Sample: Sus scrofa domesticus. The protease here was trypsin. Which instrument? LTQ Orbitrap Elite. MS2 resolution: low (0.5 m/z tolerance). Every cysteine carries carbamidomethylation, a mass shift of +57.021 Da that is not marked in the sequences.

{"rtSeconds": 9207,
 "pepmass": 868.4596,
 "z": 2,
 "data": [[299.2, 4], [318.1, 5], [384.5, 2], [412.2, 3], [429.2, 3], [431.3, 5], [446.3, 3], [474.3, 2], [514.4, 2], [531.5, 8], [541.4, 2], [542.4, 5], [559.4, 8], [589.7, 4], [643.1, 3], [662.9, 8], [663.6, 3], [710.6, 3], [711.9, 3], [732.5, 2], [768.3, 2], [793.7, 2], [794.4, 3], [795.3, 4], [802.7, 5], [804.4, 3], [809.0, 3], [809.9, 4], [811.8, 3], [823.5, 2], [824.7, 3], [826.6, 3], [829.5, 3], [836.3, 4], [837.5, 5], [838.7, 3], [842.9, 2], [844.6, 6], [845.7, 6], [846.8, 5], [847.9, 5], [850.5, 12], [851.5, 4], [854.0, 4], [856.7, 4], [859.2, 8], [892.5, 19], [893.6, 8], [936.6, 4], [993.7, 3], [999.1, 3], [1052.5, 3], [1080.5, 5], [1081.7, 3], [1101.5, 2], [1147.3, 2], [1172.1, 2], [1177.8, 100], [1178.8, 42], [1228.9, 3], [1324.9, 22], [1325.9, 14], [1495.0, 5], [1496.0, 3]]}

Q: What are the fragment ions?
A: 474.3 (y3 +WLR); 795.3 (y6 +YSA); 892.5 (y7 +P); 993.7 (y8 +T); 1080.5 (y9 +S); 1177.8 (y10 +P); 1324.9 (y11 +F); 662.9 (y11^2); 1495.0 (y13 +GL); 299.2 (b3 +LQG); 412.2 (b4 +L); 559.4 (b5 +F); 844.6 (b8 +PST); 541.4 (b5-18); 542.4 (b5-17); 826.6 (b8-18); 384.5 (a4); 531.5 (a5); 893.6 (y7 M+1); 1081.7 (y9 M+1); 1178.8 (y10 M+1); 1325.9 (y11 M+1); 1496.0 (y13 M+1)

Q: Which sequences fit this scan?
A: LQGLFPSTPYSAWLR
Assignment confidence: very strong, 99%
Other possibilities: -

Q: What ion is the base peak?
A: At m/z 1177.8 the ion is y10, which denotes the last 10 residues (PSTPYSAWLR), charge 1+.

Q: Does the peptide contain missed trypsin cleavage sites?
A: No site was missed.

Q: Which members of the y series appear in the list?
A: y3, y6, y7, y8, y9, y10, y11 and y13.

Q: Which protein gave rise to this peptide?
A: Tenascin XB (TNXB, K7GRK7), residues 4021 to 4035 (other genes whose proteins hold it: 11).